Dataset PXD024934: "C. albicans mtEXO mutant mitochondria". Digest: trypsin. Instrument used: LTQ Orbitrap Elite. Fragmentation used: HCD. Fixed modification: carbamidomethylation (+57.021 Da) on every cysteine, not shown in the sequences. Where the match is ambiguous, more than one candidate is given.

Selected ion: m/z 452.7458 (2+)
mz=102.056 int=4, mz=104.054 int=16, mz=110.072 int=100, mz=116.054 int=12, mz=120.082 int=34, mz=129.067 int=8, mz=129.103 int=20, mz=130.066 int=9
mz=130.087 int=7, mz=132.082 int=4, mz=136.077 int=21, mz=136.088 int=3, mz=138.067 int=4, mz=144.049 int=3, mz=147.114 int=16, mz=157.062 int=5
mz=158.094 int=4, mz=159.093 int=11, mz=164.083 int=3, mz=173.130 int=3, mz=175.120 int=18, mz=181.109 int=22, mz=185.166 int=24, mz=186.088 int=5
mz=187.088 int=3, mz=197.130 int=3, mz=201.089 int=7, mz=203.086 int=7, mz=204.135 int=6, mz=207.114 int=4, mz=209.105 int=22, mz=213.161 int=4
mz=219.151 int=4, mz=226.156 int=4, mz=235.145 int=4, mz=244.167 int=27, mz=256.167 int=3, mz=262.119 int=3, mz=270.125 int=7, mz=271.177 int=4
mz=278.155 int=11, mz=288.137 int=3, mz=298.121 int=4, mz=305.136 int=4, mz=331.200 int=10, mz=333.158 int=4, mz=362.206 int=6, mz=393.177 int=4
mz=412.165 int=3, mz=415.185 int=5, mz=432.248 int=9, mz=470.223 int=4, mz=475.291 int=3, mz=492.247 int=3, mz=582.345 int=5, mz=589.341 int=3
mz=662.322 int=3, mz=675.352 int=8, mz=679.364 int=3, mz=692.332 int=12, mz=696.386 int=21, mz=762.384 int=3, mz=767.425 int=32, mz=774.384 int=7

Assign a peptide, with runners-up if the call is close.
HANFFLR - high

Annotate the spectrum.
110.072 -> imm(H) | 120.082 -> imm(F) | 767.425 -> y6 | 181.109 -> a2 | 209.105 -> b2 | 696.386 -> y5 | 175.120 -> y1 | 582.345 -> y4 | 186.088 -> AN internal | 271.177 -> y2-NH3 | 158.094 -> y1-NH3 | 333.158 -> ANF internal | 305.136 -> b3-H2O | 262.119 -> NF internal | 679.364 -> y5-NH3

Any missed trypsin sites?
The peptide contains none.